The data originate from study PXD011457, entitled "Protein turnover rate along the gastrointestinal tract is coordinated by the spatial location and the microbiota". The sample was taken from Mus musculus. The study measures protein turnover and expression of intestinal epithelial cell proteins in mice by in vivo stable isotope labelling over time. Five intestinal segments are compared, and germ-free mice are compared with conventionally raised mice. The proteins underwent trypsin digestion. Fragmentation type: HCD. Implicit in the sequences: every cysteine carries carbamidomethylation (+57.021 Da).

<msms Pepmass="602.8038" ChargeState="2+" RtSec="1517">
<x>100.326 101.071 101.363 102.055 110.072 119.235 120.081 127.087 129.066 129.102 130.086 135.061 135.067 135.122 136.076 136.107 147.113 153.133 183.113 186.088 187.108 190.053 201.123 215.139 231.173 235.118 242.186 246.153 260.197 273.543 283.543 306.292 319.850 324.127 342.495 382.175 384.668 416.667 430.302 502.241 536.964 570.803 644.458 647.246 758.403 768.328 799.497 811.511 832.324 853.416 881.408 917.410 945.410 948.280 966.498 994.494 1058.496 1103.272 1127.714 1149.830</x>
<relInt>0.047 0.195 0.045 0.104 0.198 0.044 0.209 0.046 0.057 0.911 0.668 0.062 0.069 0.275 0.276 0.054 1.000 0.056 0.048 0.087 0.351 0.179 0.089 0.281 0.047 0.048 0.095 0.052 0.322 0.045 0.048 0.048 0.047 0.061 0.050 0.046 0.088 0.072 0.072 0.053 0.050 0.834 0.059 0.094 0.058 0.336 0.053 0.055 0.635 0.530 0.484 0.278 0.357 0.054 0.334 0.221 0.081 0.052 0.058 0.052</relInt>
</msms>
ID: [+42.0106]-M[+15.9949]DRGEQGLLK
How sure: firm, 99%
Lower-ranked matches: none
PTMs: acetylation on the N-terminus and oxidation on M1 | Chemical formula: C49H85N15O18S | Intensity explained: 62% | Backbone bonds with an ion: 6 of 9 | Observed mass: 1203.593 Da | Residues the ladder does not order: D2-E5
Annotation: 101.071 [immonium Q]; 102.055 [immonium E]; 129.102 [y1-H2O]; 130.086 [y1-NH3]; 147.113 [y1]; 190.053 [b1]; 242.186 [y2-H2O]; 260.197 [y2]; 324.127 [b5^2+]; 416.667 [b7^2+]; 430.302 [y4]; 570.803 [parent-CH4SO^2+]; 647.246 [b5]; 768.328 [b7-CH4SO]; 832.324 [b7]; 881.408 [b8-CH4SO]; 917.410 [a8]; 945.410 [b8]; 994.494 [b9-CH4SO]; 1058.496 [b9]